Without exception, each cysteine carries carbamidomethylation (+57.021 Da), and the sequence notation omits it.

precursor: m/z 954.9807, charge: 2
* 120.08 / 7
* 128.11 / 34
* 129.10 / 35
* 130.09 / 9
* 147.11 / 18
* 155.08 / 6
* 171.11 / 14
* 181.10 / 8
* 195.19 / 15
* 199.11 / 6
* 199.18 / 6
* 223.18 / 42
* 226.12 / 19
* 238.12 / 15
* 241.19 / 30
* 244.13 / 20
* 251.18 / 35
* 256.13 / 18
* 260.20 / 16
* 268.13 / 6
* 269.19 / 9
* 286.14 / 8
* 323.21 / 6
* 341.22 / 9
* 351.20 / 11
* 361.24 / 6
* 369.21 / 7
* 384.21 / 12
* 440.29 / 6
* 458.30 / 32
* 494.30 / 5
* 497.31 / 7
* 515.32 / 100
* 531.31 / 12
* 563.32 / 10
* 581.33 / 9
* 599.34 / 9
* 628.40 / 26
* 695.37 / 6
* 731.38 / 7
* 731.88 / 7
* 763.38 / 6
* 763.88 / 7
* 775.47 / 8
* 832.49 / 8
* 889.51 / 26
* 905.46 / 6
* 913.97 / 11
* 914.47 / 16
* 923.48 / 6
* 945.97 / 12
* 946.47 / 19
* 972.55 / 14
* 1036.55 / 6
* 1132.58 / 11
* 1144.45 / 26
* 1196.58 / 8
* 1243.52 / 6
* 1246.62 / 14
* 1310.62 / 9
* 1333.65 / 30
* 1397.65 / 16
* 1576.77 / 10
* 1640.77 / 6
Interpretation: [Acetyl]-LLDKSNCM[Oxidation]GGFIGPTIK (very likely)
Molecular formula: C83H137N21O26S2
Calculated mass: 1907.9485 Da
Share of listed intensity explained: 77%
Bonds covered: 15 of 16
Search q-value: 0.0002
Order taken from the database: L1-L2
Explained peaks:
m/z 120.08: immonium F
m/z 128.11: a1
m/z 129.10: y1-18
m/z 130.09: y1-17
m/z 147.11: y1
m/z 155.08: internal-GP
m/z 171.11: internal-IG
m/z 181.10: internal-PT-18
m/z 199.11: internal-PT
m/z 238.12: internal-GPT-18
m/z 241.19: a2
m/z 244.13: internal-DK
m/z 251.18: b2-18
m/z 256.13: internal-GPT
m/z 260.20: y2
m/z 269.19: b2
m/z 361.24: y3
m/z 369.21: internal-IGPT
m/z 384.21: b3
m/z 440.29: y4-18
m/z 458.30: y4
m/z 494.30: b4-18
m/z 497.31: y5-18
m/z 515.32: y5
m/z 581.33: b5-18
m/z 599.34: b5
m/z 628.40: y6
m/z 695.37: b6-18
m/z 731.38: y14-64^2
m/z 731.88: y14-64^2 isotope
m/z 763.38: y14^2
m/z 763.88: y14^2 isotope
m/z 775.47: y7
m/z 832.49: y8
m/z 889.51: y9
m/z 945.97: precursor-18^2
m/z 946.47: precursor-17^2
m/z 972.55: y10-64
m/z 1036.55: y10
m/z 1132.58: y11-64
m/z 1196.58: y11
m/z 1246.62: y12-64
m/z 1310.62: y12
m/z 1333.65: y13-64
m/z 1397.65: y13
m/z 1576.77: y15-64
m/z 1640.77: y15

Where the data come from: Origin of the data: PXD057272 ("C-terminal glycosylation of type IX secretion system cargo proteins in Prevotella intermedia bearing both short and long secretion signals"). Sample from Prevotella intermedia ATCC 25611 = DSM 20706. Conditions of this sample: strain: ATCC 25611; medium: brain-heart infusion and tryptic soy broth with hemin, vitamin K and cysteine; time: 24 h growth. The digesting enzyme was trypsin. Mass spectrometer used: Orbitrap Fusion Lumos.